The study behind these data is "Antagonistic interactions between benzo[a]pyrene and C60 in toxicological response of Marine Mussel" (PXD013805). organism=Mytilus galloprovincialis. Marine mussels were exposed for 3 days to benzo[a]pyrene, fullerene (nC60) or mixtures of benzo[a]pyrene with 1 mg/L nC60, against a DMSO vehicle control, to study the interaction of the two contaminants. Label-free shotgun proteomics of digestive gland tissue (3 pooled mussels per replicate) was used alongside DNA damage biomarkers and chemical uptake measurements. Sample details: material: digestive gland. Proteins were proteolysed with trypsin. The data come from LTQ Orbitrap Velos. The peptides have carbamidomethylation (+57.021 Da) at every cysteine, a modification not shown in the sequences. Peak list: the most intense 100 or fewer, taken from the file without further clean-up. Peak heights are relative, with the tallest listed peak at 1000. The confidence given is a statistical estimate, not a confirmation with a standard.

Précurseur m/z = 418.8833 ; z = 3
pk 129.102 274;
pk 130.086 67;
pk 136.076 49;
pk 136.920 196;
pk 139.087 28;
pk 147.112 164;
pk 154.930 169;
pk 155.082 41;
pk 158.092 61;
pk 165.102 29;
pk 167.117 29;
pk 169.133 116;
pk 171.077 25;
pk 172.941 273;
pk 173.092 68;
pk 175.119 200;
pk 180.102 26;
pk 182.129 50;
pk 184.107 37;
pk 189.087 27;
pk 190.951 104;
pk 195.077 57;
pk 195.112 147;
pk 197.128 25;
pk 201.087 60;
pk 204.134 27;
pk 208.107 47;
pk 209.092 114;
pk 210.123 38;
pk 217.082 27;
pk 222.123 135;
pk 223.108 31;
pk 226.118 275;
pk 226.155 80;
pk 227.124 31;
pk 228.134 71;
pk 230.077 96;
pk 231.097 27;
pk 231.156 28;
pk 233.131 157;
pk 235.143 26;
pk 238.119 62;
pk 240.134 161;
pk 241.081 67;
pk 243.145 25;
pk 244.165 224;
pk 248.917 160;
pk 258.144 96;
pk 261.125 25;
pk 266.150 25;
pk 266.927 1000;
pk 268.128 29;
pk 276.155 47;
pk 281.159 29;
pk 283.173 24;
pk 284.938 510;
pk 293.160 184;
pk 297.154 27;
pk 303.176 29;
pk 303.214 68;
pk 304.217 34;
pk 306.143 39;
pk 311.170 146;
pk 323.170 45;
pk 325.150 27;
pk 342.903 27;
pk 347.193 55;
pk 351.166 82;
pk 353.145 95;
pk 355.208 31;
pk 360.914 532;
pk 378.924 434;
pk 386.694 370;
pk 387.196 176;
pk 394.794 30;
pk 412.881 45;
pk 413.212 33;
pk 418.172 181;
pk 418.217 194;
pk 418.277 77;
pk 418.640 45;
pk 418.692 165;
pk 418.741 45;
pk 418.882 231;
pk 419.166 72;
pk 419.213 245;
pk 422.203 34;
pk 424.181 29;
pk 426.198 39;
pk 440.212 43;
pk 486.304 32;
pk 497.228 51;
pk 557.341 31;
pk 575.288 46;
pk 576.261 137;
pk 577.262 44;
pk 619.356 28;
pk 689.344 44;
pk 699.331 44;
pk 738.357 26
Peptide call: (pyro)-QKAEEEANKPK - 99%
Mods: cyclisation to pyroglutamate on the N-terminus
Formula: C53H87N15O20
Theoretical neutral mass: 1253.6252 Da
Mass error: +2.3 ppm
Matched intensity: 22%
Cleavages seen: 7 of 10
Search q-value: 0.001
Protein: 60S ribosomal protein L13 (MGAL_10B004683, A0A8B6C827)
Position in protein: 201-211
Observed mass: 1253.628 Da
Order taken from the database: Q1-K2, N8-K9
Peaks accounted for: 147.112 = y1; 244.165 = y2; 486.304 = y4; 557.341 = y5; 240.134 = b2; 311.170 = b3; 440.212 = b4; 129.102 = y1-H2O; 130.086 = y1-NH3; 226.155 = y2-H2O; 235.143 = y4-NH3^2+; 222.123 = b2-H2O; 223.108 = b2-NH3; 293.160 = b3-H2O; 422.203 = b4-H2O; 497.228 = b9-H2O^2+; 283.173 = a3; 412.881 = prec-H2O^3+; 418.882 = prec^3+; 413.212 = prec-H2O^3+ isotope; 419.213 = prec^3+ isotope